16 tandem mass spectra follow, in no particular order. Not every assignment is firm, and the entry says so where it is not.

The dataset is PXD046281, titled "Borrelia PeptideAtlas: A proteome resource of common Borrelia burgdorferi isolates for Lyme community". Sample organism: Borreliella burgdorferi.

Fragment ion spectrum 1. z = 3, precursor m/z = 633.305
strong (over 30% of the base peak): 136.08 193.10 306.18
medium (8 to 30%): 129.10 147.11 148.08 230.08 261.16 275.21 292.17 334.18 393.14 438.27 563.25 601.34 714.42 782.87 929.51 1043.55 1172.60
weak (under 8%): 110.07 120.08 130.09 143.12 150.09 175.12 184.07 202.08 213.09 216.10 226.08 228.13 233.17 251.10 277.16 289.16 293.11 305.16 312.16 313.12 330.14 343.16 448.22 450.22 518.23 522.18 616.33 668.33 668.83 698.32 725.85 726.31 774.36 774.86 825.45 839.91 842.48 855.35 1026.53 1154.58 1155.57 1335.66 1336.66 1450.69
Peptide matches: no peptide assigned

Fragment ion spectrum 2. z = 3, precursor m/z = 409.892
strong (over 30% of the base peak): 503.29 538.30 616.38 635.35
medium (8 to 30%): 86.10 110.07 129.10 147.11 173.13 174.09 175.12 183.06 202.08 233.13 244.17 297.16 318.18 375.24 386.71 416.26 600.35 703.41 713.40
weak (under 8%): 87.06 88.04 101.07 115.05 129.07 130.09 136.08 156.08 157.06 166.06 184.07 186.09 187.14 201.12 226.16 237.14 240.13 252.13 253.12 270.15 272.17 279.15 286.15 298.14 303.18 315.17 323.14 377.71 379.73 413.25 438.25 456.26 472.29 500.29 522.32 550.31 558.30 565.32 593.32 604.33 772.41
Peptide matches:
- [Acetyl]-GQKVHPYSLR selected as M+1	weak, 45%
- [Acetyl]-GQ[Deamidated]KVHPYSLR	weak, 45%
Interpreted peaks under the best match: imm(L/I) (86.10) | imm(Q) (101.07) | imm(H) (110.07) | imm(Y) (136.08) | y1 (175.12) | y5++ (318.18) | y3 (375.24) | y6++ (386.71) | y8++ (500.29) | y4 (538.30) | y5 (635.35) | y6 (772.41)

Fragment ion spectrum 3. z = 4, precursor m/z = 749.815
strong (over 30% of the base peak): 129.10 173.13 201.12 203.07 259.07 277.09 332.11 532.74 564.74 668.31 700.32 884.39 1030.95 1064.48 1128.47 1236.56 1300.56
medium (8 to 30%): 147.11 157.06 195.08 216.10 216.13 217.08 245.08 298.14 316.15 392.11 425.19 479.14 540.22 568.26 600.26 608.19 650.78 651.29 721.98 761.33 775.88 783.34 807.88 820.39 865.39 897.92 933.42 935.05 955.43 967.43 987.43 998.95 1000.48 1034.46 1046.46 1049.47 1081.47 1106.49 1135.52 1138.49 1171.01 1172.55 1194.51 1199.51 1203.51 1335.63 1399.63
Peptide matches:
- ISDEM[Oxidation]ENTSDEDSKVTAPM[Oxidation]TDKDMM[Oxidation]K	weak, 55%
- ISDEM[Oxidation]ENTSDEDSKVTAPM[Oxidation]TDKDM[Oxidation]MK	weak, 40%
Interpreted peaks under the best match: y1-H2O (129.10) | y1 (147.11) | a2 (173.13) | b2 (201.12) | internal SD (203.07) | internal NT (216.10) | internal SK (216.13) | internal TD (217.08) | internal DE (245.08) | internal EM[Oxidation]-H2O (259.07) | internal EM[Oxidation] (277.09) | b3-H2O (298.14) | b3 (316.15) | internal SDE (332.11) | internal DEM[Oxidation] (392.11) | y3 (425.19) | internal SDEM[Oxidation] (479.14) | y9-CH4SO++ (532.74) | y4 (540.22) | y9++ (564.74) | y10-CH4SO++ (568.26) | y10++ (600.26) | y11++ (650.78) | y5-NH3 (651.29) | y5 (668.31) | y12++ (700.32) | y14-CH4SO++ (775.88) | y6 (783.34) | y14++ (807.88) | y7-CH4SO (820.39) | y15++ (865.39) | y7 (884.39) | y17-CH4SO++ (955.43) | y8-CH4SO (967.43) | y17++ (987.43) | y18-CH4SO++ (998.95) | y18++ (1030.95) | y19-CH4SO++ (1049.47) | y9-CH4SO (1064.48) | y19++ (1081.47) | y20-CH4SO++ (1106.49) | y9 (1128.47) | y10-CH4SO (1135.52) | y20++ (1138.49) | y10 (1199.51) | y11-CH4SO (1236.56) | y11 (1300.56) | y12-CH4SO (1335.63) | y12 (1399.63)

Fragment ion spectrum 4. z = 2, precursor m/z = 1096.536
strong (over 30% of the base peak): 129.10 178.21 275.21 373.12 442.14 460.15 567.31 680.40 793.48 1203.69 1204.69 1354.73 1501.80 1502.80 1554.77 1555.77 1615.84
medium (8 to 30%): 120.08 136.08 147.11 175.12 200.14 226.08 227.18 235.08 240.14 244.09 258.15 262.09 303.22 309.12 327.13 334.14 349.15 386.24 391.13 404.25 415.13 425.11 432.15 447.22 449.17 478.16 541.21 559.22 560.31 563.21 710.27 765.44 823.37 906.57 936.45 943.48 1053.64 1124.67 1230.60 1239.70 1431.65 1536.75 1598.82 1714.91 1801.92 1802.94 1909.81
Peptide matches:
- ENM[Oxidation]SVNFDDAFILIYEKK	very strong, 99%
Mods: oxidation on M3
Theoretical neutral mass: 2191.0507 Da
Backbone bonds with an ion: 16 of 17
Interpreted peaks: imm(F) (120.08) | y1-H2O (129.10) | imm(Y) (136.08) | y1 (147.11) | b2-H2O (226.08) | internal IL (227.18) | internal M[Oxidation]S (235.08) | internal EK-H2O (240.14) | b2 (244.09) | internal EK (258.15) | internal NM[Oxidation] (262.09) | y2 (275.21) | b3-CH4SO (327.13) | internal M[Oxidation]SV (334.14) | b3-H2O (373.12) | y3-H2O (386.24) | b3 (391.13) | y3 (404.25) | internal DAFI (447.22) | internal FDDA (449.17) | b4-H2O (460.15) | b4 (478.16) | b5-H2O (559.22) | y4 (567.31) | y5 (680.40) | y6 (793.48) | y7 (906.57) | y8 (1053.64) | y9 (1124.67) | y10 (1239.70) | y11 (1354.73) | y12 (1501.80) | y12 isotope (1502.80) | y13-NH3 (1598.82) | y13 (1615.84) | y14 (1714.91)

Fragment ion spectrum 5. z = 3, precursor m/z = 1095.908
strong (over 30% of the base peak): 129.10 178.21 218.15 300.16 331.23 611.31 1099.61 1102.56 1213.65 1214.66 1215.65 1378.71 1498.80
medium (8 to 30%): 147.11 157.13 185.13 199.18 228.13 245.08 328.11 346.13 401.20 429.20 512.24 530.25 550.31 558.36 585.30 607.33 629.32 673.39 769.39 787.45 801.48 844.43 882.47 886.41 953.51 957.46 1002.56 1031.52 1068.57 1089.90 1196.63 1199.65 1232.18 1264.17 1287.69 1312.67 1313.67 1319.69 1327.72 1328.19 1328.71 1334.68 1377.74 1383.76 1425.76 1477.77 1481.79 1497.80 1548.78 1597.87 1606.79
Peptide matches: unassigned

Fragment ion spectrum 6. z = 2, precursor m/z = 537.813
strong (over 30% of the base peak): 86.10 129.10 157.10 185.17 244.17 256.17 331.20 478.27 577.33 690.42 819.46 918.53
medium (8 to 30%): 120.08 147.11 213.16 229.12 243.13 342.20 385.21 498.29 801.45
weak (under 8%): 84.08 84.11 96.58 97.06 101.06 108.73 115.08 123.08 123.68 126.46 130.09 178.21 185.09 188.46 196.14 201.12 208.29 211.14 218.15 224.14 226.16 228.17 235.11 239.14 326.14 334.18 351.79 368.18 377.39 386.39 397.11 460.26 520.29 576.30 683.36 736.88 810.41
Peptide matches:
- [Acetyl]-LVEIVFSPK selected as M+1	strong, 90%
Mods: acetylation on the N-terminus
Theoretical neutral mass: 1072.6168 Da
Backbone bonds with an ion: 8 of 8
Interpreted peaks: imm(K-NH3) (84.08) | imm(L/I) (86.10) | imm(F) (120.08) | y1-H2O (129.10) | y1-NH3 (130.09) | y1 (147.11) | internal SP-CO (157.10) | internal SP (185.09) | internal IV-CO (185.17) | internal VE-CO (201.12) | internal IV (213.16) | y2-H2O (226.16) | internal VE (229.12) | internal FS (235.11) | internal EI (243.13) | y2 (244.17) | y3 (331.20) | internal VFS (334.18) | internal VEI (342.20) | y4-H2O (460.26) | y4 (478.27) | y5 (577.33) | y6 (690.42) | y7-H2O (801.45) | y7 (819.46) | y8 (918.53)

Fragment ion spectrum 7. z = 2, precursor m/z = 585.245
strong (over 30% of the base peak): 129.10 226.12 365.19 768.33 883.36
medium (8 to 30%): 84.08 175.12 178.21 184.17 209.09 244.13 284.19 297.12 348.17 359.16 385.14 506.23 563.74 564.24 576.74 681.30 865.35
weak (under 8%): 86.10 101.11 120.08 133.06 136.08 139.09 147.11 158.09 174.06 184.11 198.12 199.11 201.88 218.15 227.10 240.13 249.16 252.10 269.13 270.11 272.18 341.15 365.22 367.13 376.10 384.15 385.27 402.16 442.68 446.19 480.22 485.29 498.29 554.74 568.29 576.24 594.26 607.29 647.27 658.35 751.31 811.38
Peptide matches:
- [Acetyl]-MLN[Deamidated]KS[Phospho]PN[Deamidated]NK	weak, 55%
- [Acetyl]-MLN[Deamidated]KS[Phospho]PNN[Deamidated]K	very weak, 35%
Interpreted peaks under the best match: imm(K-NH3) (84.08) | imm(L/I) (86.10) | imm(K) (101.11) | y1-H2O (129.10) | y1 (147.11) | y2-NH3 (244.13) | y3-NH3 (359.16) | precursor-NH3++ (576.74) | y6-NH3 (751.31) | y6 (768.33) | y7-H2O (865.35) | y7 (883.36)

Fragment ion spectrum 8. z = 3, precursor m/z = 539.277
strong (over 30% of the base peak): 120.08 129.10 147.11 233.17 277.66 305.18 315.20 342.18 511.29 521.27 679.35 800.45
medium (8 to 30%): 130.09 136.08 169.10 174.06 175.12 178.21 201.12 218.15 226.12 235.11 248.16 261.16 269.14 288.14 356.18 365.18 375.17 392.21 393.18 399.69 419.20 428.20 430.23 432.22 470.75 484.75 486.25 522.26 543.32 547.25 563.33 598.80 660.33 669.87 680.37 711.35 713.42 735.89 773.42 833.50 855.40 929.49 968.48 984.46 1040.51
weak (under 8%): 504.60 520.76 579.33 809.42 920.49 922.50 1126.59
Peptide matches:
- [Acetyl]-WVNMIESGIIDPAK selected as M+1	strong, 85%
- [Acetyl]-WVN[Deamidated]MIESGIIDPAK	very weak, 15%
Mods: acetylation on the N-terminus
Theoretical neutral mass: 1613.8123 Da
Backbone bonds with an ion: 8 of 13
Interpreted peaks under the best match: y1-H2O (129.10) | y1-NH3 (130.09) | y1 (147.11) | y2-NH3 (201.12) | y2 (218.15) | y3 (315.20) | y8-NH3++ (392.21) | y4 (430.23) | y5 (543.32) | y7 (713.42) | y8 (800.45) | y9 (929.49)

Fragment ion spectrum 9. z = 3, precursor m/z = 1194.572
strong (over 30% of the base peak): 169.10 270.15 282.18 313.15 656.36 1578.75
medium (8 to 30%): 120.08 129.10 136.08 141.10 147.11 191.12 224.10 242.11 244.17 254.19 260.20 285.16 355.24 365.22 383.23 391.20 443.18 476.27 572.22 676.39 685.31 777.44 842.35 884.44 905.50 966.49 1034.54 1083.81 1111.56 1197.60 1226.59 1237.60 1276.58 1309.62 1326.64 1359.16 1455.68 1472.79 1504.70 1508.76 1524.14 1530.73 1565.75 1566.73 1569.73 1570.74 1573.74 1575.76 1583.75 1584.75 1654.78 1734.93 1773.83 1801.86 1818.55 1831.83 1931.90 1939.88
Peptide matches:
- [Acetyl]-TPAIPSEEEIKANLDEFAQEEYEQTSLSEIK selected as M+1	weak, 60%
- [Acetyl]-TPAIPSEEEIKAN[Deamidated]LDEFAQEEYEQTSLSEIK	very weak, 35%
Interpreted peaks under the best match: imm(F) (120.08) | y1-H2O (129.10) | imm(Y) (136.08) | y1 (147.11) | y2 (260.20) | internal PAI (282.18) | internal PSEE (443.18) | y4 (476.27) | internal PSEEE (572.22) | y6 (676.39) | internal PSEEEI (685.31) | y7 (777.44) | y8 (905.50) | y9 (1034.54) | y10 (1197.60) | y11-NH3 (1309.62) | y11 (1326.64) | y12 (1455.68) | y13-H2O (1565.75) | y13-NH3 (1566.73) | y27-H2O++ (1569.73) | y27++ (1578.75) | y13 (1583.75) | y13 isotope (1584.75) | y14 (1654.78) | y15 (1801.86)

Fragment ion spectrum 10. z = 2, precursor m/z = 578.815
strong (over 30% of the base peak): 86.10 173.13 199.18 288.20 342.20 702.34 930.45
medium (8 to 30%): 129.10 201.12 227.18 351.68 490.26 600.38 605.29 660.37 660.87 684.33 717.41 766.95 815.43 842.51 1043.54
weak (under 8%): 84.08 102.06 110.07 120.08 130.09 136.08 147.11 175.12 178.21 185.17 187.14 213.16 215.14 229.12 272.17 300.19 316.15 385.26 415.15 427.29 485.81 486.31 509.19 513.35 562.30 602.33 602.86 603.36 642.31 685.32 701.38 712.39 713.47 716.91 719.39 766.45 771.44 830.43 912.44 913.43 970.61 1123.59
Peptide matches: unassigned

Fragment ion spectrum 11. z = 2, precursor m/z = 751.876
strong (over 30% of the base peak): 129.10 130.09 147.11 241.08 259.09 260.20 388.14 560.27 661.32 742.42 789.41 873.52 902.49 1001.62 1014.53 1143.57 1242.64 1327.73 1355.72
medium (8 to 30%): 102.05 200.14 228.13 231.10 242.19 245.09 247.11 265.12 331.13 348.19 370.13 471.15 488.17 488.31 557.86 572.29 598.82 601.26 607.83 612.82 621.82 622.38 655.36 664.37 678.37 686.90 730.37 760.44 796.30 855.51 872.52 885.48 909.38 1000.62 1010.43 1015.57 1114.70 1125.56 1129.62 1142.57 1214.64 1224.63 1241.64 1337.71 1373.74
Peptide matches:
- [Acetyl]-N[Deamidated]SENILKTPDNSK	moderate, 75%
- [Acetyl]-NSENILKTPDNSK selected as M+1	very weak, 10%
- anything else	very weak, 15%
Interpreted peaks under the best match: imm(E) (102.05) | y1-H2O (129.10) | y1-NH3 (130.09) | y1 (147.11) | internal SEN (331.13) | y3 (348.19) | y5 (560.27) | y6 (661.32) | y7 (789.41) | y8-NH3 (885.48) | y8 (902.49) | y10 (1129.62) | y11-NH3 (1241.64)

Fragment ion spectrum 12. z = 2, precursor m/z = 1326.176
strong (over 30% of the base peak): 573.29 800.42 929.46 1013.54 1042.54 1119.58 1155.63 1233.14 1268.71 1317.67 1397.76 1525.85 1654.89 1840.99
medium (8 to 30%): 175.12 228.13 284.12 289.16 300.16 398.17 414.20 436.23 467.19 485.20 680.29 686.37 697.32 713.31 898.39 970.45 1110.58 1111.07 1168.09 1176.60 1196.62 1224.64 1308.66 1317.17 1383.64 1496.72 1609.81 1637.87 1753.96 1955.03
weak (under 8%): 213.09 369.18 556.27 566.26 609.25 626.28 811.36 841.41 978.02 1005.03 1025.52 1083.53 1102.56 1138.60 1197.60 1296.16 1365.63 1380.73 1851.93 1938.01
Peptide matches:
- ADLNPN[Deamidated]ANSVEKEIILENLHFNR	very strong, 99%
Mods: deamidation on N6
Theoretical neutral mass: 2650.3351 Da
Backbone bonds with an ion: 20 of 22
Interpreted peaks: y1 (175.12) | internal PN[Deamidated] (213.09) | internal LN (228.13) | internal PN[Deamidated]A (284.12) | y2 (289.16) | b3 (300.16) | internal NPN[Deamidated]A (398.17) | b4 (414.20) | y3 (436.23) | internal PN[Deamidated]ANS (485.20) | y4-NH3 (556.27) | y4 (573.29) | b6-NH3 (609.25) | b6 (626.28) | b7-NH3 (680.29) | y5 (686.37) | b7 (697.32) | y6 (800.42) | b8 (811.36) | b9 (898.39) | y7 (929.46) | y16++ (978.02) | y17-NH3++ (1005.03) | y17++ (1013.54) | y8-NH3 (1025.52) | y8 (1042.54) | y19-H2O++ (1110.58) | y19-NH3++ (1111.07) | y19++ (1119.58) | y9-NH3 (1138.60) | y9 (1155.63) | y20-NH3++ (1168.09) | y20++ (1176.60) | y21-NH3++ (1224.64) | y21++ (1233.14) | y10 (1268.71) | precursor-H2O++ (1317.17) | precursor-NH3++ (1317.67) | b13-H2O (1365.63) | y11-NH3 (1380.73) | b13 (1383.64) | y11 (1397.76) | b14 (1496.72) | y12 (1525.85) | b15 (1609.81) | y13-NH3 (1637.87) | y13 (1654.89) | y14 (1753.96) | y15 (1840.99) | b17 (1851.93) | y16-NH3 (1938.01) | y16 (1955.03)

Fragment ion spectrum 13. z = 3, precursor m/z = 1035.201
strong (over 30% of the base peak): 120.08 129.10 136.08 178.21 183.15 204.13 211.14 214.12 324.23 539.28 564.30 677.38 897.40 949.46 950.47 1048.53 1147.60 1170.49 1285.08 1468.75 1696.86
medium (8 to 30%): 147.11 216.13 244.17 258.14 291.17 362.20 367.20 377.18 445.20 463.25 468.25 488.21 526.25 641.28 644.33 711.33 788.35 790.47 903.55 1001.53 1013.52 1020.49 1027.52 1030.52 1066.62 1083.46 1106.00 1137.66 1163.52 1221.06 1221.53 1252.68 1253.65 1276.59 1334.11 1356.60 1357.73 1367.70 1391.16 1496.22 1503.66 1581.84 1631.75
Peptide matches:
- [Acetyl]-QEEILT[Phospho]IKNSKDLTDDAYLLLTTASGK selected as M+1	moderate, 75%
- [Acetyl]-QEEILTIKNS[Phospho]KDLTDDAYLLLTTASGK selected as M+1	very weak, 10%
- anything else	very weak, 15%
Interpreted peaks under the best match: y1-H2O (129.10) | imm(Y) (136.08) | y1 (147.11) | y2 (204.13) | y3 (291.17) | y4 (362.20) | internal NSKD (445.20) | y5 (463.25) | y6 (564.30) | y7 (677.38) | y8 (790.47) | y9 (903.55) | y19++ (1013.52) | y10 (1066.62) | y11 (1137.66) | y12 (1252.68) | y13 (1367.70) | y14 (1468.75) | y15 (1581.84) | y16 (1696.86)

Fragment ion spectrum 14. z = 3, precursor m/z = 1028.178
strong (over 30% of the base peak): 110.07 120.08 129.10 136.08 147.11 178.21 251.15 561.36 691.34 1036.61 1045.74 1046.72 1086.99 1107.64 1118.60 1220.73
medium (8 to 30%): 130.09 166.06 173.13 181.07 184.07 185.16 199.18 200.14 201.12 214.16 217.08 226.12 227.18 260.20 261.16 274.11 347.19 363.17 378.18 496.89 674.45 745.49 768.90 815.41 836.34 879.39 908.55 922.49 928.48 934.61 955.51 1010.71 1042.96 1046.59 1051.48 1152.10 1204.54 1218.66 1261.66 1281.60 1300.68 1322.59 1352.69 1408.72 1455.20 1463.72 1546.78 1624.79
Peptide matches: no confident match

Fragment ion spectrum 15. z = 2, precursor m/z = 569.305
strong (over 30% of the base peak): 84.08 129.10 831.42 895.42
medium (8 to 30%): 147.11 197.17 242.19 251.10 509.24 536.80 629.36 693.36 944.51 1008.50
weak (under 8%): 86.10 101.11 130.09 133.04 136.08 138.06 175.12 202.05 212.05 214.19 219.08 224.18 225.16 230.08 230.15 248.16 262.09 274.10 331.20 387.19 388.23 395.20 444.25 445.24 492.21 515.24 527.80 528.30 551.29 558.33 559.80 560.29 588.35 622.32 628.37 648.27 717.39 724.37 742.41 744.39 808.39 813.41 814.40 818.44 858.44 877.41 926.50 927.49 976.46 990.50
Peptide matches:
- KLSDALNM[Oxidation]TK selected as M+1	very strong, 99%
Mods: oxidation on M8
Theoretical neutral mass: 1135.5907 Da
Backbone bonds with an ion: 9 of 9
Interpreted peaks: imm(K-NH3) (84.08) | imm(L/I) (86.10) | a1 (101.11) | y1-H2O (129.10) | y1-NH3 (130.09) | y1 (147.11) | a2 (214.19) | b2-H2O (224.18) | b2-NH3 (225.16) | y2-H2O (230.15) | b2 (242.19) | y2 (248.16) | internal SDA (274.10) | y3-CH4SO (331.20) | internal LSDA (387.19) | y3 (395.20) | b4 (444.25) | y4-CH4SO (445.24) | y4-NH3 (492.21) | y4 (509.24) | precursor-CH4SO++ (536.80) | y5-CH4SO (558.33) | precursor-H2O++ (559.80) | precursor-NH3++ (560.29) | y5 (622.32) | b6 (628.37) | y6-CH4SO (629.36) | y6 (693.36) | b7 (742.41) | y7-CH4SO (744.39) | y7 (808.39) | y8-CH4SO (831.42) | y8-H2O (877.41) | y8 (895.42) | b9-CH4SO (926.50) | b9-CH4SO isotope (927.49) | y9-CH4SO (944.51) | b9 (990.50) | y9 (1008.50)

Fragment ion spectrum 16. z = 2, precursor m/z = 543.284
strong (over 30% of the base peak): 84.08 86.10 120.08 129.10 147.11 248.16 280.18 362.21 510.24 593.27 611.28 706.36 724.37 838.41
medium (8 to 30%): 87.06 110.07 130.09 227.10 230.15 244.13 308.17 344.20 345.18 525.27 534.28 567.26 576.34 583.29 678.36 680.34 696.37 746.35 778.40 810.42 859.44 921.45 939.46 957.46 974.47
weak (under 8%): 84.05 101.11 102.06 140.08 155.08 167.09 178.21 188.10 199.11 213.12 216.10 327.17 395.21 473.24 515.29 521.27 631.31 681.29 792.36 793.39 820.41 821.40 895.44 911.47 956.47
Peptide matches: no peptide assigned